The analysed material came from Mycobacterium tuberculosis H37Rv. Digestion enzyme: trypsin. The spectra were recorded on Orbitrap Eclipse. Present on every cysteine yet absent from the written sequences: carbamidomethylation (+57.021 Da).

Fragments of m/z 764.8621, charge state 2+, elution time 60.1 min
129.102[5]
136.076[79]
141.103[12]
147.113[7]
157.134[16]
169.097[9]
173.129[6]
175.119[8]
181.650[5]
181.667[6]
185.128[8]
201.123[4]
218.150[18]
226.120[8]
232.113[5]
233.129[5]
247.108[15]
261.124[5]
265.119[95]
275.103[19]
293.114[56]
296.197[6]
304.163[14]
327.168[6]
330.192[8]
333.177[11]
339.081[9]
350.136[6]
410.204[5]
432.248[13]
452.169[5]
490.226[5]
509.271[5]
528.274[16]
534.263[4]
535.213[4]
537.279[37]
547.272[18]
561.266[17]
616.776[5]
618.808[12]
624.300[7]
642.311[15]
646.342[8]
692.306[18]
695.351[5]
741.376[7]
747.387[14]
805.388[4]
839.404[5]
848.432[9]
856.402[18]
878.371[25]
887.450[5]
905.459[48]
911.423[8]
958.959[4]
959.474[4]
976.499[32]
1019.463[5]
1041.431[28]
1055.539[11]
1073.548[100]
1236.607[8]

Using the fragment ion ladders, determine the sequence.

The precursor sits at m/z 764.8621 with charge 2+, so the neutral mass is 1527.710 Da.

y fragments, read from the C-terminus, starting with one water and one proton (19.018):
y1 147.113: +128.095 = K
y2 218.150: +71.037 = A
y3 333.177: +115.027 = D
y4 432.248: +99.071 = V
y5 547.272: +115.024 = D
y6 646.342: +99.070 = V
y7 747.387: +101.045 = T
y8 848.432: +101.045 = T
y9 905.459: +57.027 = G
y10 976.499: +71.040 = A
y11 1073.548: +97.049 = P
y12 1236.607: +163.059 = Y
Going from the last y ion to the whole peptide (MH+): 292.11 = tentatively E + Y, order unknown

Partial sequence: {292.11}YPAGTTVDVDAK.

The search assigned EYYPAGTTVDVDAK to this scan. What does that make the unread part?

292.11 Da is EY, whose residues add up to 292.106.
Calculated mass 1527.709 Da; observed 1527.710 Da.

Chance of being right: 0.99
Peak labels: y1-H2O = 129.102, imm Y = 136.076, int PA-CO = 141.103, y1 = 147.113, int PA = 169.097, y2-NH3 = 201.123, y2 = 218.150, int PAG = 226.120, int YP-CO = 233.129, int YP = 261.124, a2 = 265.119, b2-H2O = 275.103, b2 = 293.114, int PAGT = 327.168, y3 = 333.177, y4 = 432.248, y11-H2O++ = 528.274, b4-H2O = 535.213, y11++ = 537.279, y5 = 547.272, y12++ = 618.808, y6 = 646.342, y7 = 747.387, y8 = 848.432, y9-H2O = 887.450, y9 = 905.459, y10-NH3 = 959.474, y10 = 976.499, y11-H2O = 1055.539, y11 = 1073.548, y12 = 1236.607